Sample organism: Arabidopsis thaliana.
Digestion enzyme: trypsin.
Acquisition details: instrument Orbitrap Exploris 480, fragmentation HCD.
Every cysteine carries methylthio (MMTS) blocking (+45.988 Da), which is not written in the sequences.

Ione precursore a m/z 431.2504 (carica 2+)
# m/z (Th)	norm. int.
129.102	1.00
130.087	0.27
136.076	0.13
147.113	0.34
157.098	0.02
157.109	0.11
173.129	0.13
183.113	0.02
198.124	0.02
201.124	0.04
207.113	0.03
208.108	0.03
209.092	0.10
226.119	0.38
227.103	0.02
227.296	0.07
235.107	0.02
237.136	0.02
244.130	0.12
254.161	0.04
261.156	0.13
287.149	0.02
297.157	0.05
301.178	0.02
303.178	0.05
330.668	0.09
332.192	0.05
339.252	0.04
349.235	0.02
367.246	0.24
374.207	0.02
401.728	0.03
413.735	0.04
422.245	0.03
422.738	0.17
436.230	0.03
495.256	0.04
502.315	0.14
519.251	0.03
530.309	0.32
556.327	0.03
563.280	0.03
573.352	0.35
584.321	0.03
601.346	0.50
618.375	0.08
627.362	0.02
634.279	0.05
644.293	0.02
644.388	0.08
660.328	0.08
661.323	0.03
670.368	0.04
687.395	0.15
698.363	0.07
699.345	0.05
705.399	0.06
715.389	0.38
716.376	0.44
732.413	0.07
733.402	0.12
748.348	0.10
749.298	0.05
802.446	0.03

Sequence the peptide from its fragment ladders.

The neutral mass is 860.486 Da for the 2+ precursor at m/z 431.2504.

y ions read from the C-terminal end; the starting point is water plus a proton (19.018):
y1 147.113: +128.095 = K
y2 261.156: +114.043 = N
y3 332.192: +71.036 = A
y4 495.256: +163.064 = Y
y6 705.399: +210.143 = a gap (could be L/I + P, in either order)
What is left from the last y ion to MH+: 156.09 = R

For the b series, read from the N-terminus and start from a proton (1.007):
b2 254.161: +253.154 = a gap (could be P + R, in either order)
b3 367.246: +113.085 = L/I
b4 530.309: +163.063 = Y
b5 601.346: +71.037 = A
b6 715.389: +114.043 = N
Remainder from the last b ion to MH+ minus water: 128.09 = K

Joining the ladders at b 254.161 and y 705.399: 97.06 = P

matched_peptide = RPIYANK; calculated_mass = 860.487 Da. Caveat: nothing in these steps tells L from I.

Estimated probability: 99%
Peak labels: y1-H2O+ 129.102 | b5+ 601.346 | b6+ 715.389 | a5+ 573.352 | y1+ 147.113 | b4+ 530.309 | y1-NH3+ 130.087 | b3+ 367.246 | precursor-NH3++ 422.738 | a6+ 687.395 | a4+ 502.315 | imm(Y) 136.076 | y2+ 261.156 | y2-NH3+ 244.130 | b6-NH3+ 698.363 | y6+ 705.399 | y3+ 332.192 | y4+ 495.256 | b2+ 254.161 | a3+ 339.252 | b5-NH3+ 584.321 | precursor-H2O++ 422.245 | int YA-CO 207.113 | b3-H2O+ 349.235 | int PIY 374.207 | int YA 235.107 | b5++ 301.178 | b2-NH3+ 237.136